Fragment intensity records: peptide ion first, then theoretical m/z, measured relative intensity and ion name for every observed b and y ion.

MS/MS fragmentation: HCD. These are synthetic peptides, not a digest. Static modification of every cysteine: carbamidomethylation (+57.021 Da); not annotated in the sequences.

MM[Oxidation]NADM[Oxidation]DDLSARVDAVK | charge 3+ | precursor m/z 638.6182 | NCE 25
956.279 : 1.6 (b8)
891.904 : 13.1 (y16++)
884.371 : 1.4 (b16++)
818.386 : 100.0 (y15++)
799.318 : 5.1 (b14++)
761.364 : 17.7 (y14++)
725.846 : 28.1 (y13++)
668.332 : 8.4 (y12++)
594.815 : 2.7 (y11++)
537.301 : 3.8 (y10++)
479.788 : 7.5 (y9++)
464.163 : 4.9 (b4)
393.126 : 6.0 (b3)
317.218 : 2.7 (y3)
279.083 : 18.4 (b2)
147.113 : 5.0 (y1)

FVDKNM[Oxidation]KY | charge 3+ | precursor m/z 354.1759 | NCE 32
814.376 : 47.1 (y6)
699.349 : 33.6 (y5)
571.254 : 60.3 (y4)
457.226 : 61.2 (y7++)
440.223 : 13.3 (b7++)
407.692 : 68.0 (y6++)
362.171 : 5.3 (b3)
350.178 : 42.7 (y5++)
310.176 : 95.2 (y2)
247.144 : 15.3 (b2)
182.081 : 100.0 (y1)

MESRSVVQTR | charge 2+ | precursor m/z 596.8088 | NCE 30
1018.499 : 7.2 (b9)
917.451 : 6.4 (b8)
789.392 : 8.8 (b7)
690.324 : 1.7 (b6)
689.394 : 10.4 (y6)
504.223 : 2.1 (b4)
503.294 : 4.8 (y4)
466.767 : 100.0 (y8++)
404.225 : 2.5 (y3)
276.167 : 1.9 (y2)
261.090 : 7.3 (b2)
175.119 : 12.9 (y1)

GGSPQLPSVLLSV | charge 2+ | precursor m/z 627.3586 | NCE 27
1136.631 : 2.9 (b12)
1052.635 : 4.2 (y10)
1049.599 : 20.8 (b11)
936.515 : 33.1 (b10)
827.524 : 10.6 (y8)
823.431 : 16.6 (b9)
724.362 : 2.0 (b8)
714.440 : 100.0 (y7)
637.330 : 2.6 (b7)
617.387 : 0.8 (y6)
540.278 : 68.9 (b6)
530.355 : 1.8 (y5)
431.286 : 5.8 (y4)
427.194 : 16.4 (b5)
318.202 : 11.3 (y3)
299.135 : 1.6 (b4)
205.118 : 88.5 (y2)
202.082 : 4.9 (b3)
118.086 : 10.8 (y1)

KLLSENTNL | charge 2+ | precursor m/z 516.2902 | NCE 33
900.479 : 45.6 (b8)
786.436 : 59.2 (b7)
685.388 : 79.5 (b6)
571.345 : 60.7 (b5)
442.302 : 20.0 (b4)
393.721 : 13.4 (b7++)
355.270 : 100.0 (b3)
347.193 : 4.8 (y3)
343.198 : 2.9 (b6++)
246.145 : 30.3 (y2)
242.186 : 21.9 (b2)
132.102 : 62.9 (y1)

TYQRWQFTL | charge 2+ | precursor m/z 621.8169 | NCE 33
1141.579 : 4.5 (y8)
1111.532 : 11.3 (b8)
1010.484 : 52.9 (b7)
978.516 : 70.6 (y7)
863.416 : 100.0 (b6)
850.457 : 19.4 (y6)
735.357 : 24.2 (b5)
556.270 : 3.9 (b8++)
549.278 : 30.7 (b4)
508.277 : 1.6 (y4)
505.746 : 7.9 (b7++)
432.212 : 12.7 (b6++)
393.177 : 2.9 (b3)
380.218 : 4.0 (y3)
368.182 : 2.9 (b5++)
265.118 : 18.9 (b2)
233.150 : 62.7 (y2)
132.102 : 19.1 (y1)

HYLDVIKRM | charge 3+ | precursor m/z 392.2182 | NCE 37
874.518 : 8.0 (y7)
761.434 : 22.9 (y6)
646.407 : 17.3 (y5)
628.309 : 9.0 (b5)
547.338 : 67.9 (y4)
529.241 : 84.0 (b4)
434.254 : 100.0 (y3)
414.214 : 20.7 (b3)
323.707 : 1.8 (y5++)
306.159 : 21.5 (y2)
301.130 : 78.3 (b2)
274.173 : 4.2 (y4++)
150.058 : 2.7 (y1)

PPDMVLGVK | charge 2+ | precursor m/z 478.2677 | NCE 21
858.475 : 100.0 (y8)
809.423 : 34.1 (b8)
761.423 : 15.6 (y7)
710.354 : 13.7 (b7)
653.333 : 6.1 (b6)
540.249 : 2.9 (b5)
441.180 : 2.1 (b4)
429.741 : 81.3 (y8++)
416.287 : 2.7 (y4)
310.140 : 2.7 (b3)
303.203 : 2.7 (y3)
246.181 : 2.1 (y2)
195.113 : 2.1 (b2)
147.113 : 25.7 (y1)

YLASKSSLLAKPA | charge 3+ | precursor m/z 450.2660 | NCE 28
1001.599 : 0.5 (y10)
914.567 : 0.6 (y9)
850.467 : 1.9 (b8)
786.472 : 6.6 (y8)
737.383 : 1.6 (b7)
699.440 : 3.1 (y7)
650.351 : 0.4 (b6)
612.408 : 2.2 (y6)
593.364 : 17.9 (y12++)
563.319 : 0.4 (b5)
536.822 : 65.2 (y11++)
501.303 : 12.0 (y10++)
499.324 : 9.9 (y5)
457.787 : 8.7 (y9++)
435.224 : 0.3 (b4)
386.240 : 11.9 (y4)
369.195 : 0.4 (b7++)
348.192 : 1.7 (b3)
325.679 : 0.2 (b6++)
315.203 : 11.0 (y3)
306.708 : 0.7 (y6++)
277.155 : 22.5 (b2)
250.166 : 14.3 (y5++)
193.624 : 0.2 (y4++)
187.108 : 100.0 (y2)

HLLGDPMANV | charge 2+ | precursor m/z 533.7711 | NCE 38
949.456 : 2.2 (b9)
835.413 : 8.8 (b8)
764.376 : 21.3 (b7)
633.336 : 36.1 (b6)
536.283 : 100.0 (b5)
421.256 : 6.5 (b4)
364.234 : 8.4 (b3)
317.171 : 16.0 (b6++)
303.166 : 2.1 (y3)
251.150 : 45.1 (b2)
232.129 : 16.9 (y2)
118.086 : 7.8 (y1)

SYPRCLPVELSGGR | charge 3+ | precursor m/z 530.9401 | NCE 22
1102.535 : 6.7 (b9)
973.492 : 7.4 (b8)
814.442 : 14.2 (y8)
777.371 : 19.6 (b6)
717.389 : 8.9 (y7)
670.859 : 100.0 (y12++)
664.287 : 1.1 (b5)
651.829 : 3.9 (b11++)
622.332 : 0.8 (y11++)
618.321 : 41.7 (y6)
608.313 : 7.9 (b10++)
551.771 : 20.0 (b9++)
504.257 : 0.5 (b4)
489.278 : 28.9 (y5)
487.250 : 13.8 (b8++)
464.267 : 0.4 (y9++)
437.716 : 22.5 (b7++)
407.725 : 21.1 (y8++)
389.189 : 8.9 (b6++)
376.194 : 32.5 (y4)
332.647 : 0.8 (b5++)
309.664 : 1.6 (y6++)
289.162 : 12.1 (y3)
251.103 : 14.9 (b2)
245.143 : 3.7 (y5++)
232.140 : 0.7 (y2)
188.601 : 1.4 (y4++)
175.119 : 0.8 (y1)

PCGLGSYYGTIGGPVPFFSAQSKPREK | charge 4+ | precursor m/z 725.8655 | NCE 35
1421.754 : 38.8 (y12)
1324.701 : 3.5 (y11)
1293.671 : 3.2 (y24++)
1177.632 : 10.5 (y10)
1056.446 : 5.8 (b10)
1030.564 : 15.2 (y9)
973.528 : 2.1 (y18++)
955.398 : 5.4 (b9)
943.532 : 8.0 (y8)
923.005 : 5.2 (y17++)
872.495 : 6.6 (y7)
866.462 : 41.3 (y16++)
837.952 : 10.8 (y15++)
809.441 : 12.6 (y14++)
760.915 : 3.7 (y13++)
744.436 : 9.8 (y6)
735.313 : 26.2 (b7)
711.380 : 100.0 (y12++)
668.362 : 2.1 (y19+++)
662.854 : 5.4 (y11++)
657.404 : 4.3 (y5)
589.320 : 9.9 (y10++)
572.250 : 12.3 (b6)
539.963 : 1.2 (y14+++)
529.309 : 24.8 (y4)
515.786 : 2.0 (y9++)
485.218 : 7.3 (b5)
474.589 : 4.0 (y12+++)
472.270 : 1.7 (y8++)
432.257 : 1.2 (y3)
428.196 : 10.4 (b4)
344.193 : 1.4 (y9+++)
315.112 : 8.9 (b3)
258.091 : 10.2 (b2)
147.113 : 4.3 (y1)